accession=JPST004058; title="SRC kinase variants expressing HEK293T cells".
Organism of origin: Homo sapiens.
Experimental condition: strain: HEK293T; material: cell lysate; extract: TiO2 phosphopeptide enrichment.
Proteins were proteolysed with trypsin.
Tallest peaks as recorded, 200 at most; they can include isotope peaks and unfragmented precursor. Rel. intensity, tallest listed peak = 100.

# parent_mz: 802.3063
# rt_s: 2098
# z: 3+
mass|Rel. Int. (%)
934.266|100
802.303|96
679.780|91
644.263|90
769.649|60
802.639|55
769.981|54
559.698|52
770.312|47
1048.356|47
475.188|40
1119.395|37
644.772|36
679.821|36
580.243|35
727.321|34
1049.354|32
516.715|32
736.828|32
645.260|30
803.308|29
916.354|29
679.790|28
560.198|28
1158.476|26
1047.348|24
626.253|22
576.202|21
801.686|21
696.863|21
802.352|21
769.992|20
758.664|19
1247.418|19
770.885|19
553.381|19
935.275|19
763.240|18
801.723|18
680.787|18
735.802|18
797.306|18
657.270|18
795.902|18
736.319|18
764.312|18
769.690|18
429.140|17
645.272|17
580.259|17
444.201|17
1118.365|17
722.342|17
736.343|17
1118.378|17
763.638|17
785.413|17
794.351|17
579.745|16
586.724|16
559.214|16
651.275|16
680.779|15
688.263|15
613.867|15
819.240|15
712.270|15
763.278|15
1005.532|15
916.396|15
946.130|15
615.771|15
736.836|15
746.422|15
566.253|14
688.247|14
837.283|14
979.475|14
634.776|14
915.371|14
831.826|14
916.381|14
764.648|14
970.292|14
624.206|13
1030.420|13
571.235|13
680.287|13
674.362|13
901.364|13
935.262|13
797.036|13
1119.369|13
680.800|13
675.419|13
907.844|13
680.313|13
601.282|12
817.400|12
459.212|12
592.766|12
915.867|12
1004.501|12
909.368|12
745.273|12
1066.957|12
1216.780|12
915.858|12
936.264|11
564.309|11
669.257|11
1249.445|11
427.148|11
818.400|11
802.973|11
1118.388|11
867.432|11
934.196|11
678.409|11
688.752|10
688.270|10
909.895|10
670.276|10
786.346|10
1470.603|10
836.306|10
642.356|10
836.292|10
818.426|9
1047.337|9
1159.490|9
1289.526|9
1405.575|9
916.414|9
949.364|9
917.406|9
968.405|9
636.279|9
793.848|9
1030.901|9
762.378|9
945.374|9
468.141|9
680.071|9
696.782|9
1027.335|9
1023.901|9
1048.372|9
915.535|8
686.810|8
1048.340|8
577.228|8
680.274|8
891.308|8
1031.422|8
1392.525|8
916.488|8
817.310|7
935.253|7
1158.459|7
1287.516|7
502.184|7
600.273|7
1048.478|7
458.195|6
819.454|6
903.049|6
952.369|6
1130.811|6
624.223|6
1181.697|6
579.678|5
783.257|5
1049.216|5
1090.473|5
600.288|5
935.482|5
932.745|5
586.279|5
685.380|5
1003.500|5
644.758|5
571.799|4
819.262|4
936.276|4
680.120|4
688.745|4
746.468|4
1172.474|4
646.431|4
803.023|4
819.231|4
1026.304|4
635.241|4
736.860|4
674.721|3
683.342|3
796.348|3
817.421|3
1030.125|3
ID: GRAEGEWEDQEALDY[+79.9663]FS[+79.9663]DK
Est. probability: 99%
PTMs: phosphorylation on Y15 and phosphorylation on S17; Molecular formula: C97H139N25O43P2; Monoisotopic mass: 2403.8934 Da; Matched intensity: 38%; Bond coverage: 11 of 18; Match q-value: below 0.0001; Protein: Bcl-2-associated transcription factor 1 (BCLAF1, Q9NYF8); Residues: 369-387; Stretches of unproven order: G1-E6, S17-K19
Peak assignments: 429.140 [y3] | 458.195 [b8^2] | 475.188 [y7-H3PO4^2] | 559.214 [internal WEDQ] | 559.698 [y8^2] | 560.198 [internal EWED] | 571.235 [b10-NH3^2] | 576.202 [y4] | 579.745 [b10^2] | 600.273 [b6] | 624.206 [y9^2] | 644.263 [b11^2] | 679.780 [b12^2] | 688.247 [y10^2] | 688.745 [y10^2 isotope] | 696.782 [y11-H3PO4^2] | 727.321 [b13-H2O^2] | 736.319 [b13^2] | 769.649 [p-H3PO4^3] | 769.981 [p-H3PO4^3 isotope] | 770.312 [p-H3PO4^3 2nd isotope] | 786.346 [b7] | 793.848 [b14^2] | 794.351 [b14^2 isotope] | 802.303 [p^3] | 802.639 [p^3 isotope] | 802.973 [p^3 2nd isotope] | 803.308 [p^3 3rd isotope] | 819.240 [y5] | 836.292 [y6-H3PO4] | 915.371 [b15^2] | 915.867 [b15^2 isotope] | 934.266 [y6] | 935.262 [y6 isotope] | 935.275 [y6 isotope] | 936.264 [y6 2nd isotope] | 936.276 [y6 2nd isotope] | 949.364 [y7-H3PO4] | 1030.420 [b9] | 1031.422 [b9 isotope] | 1047.348 [y7] | 1118.388 [y8] | 1158.476 [b10] | 1247.418 [y9] | 1287.516 [b11] | 1392.525 [y11-H3PO4]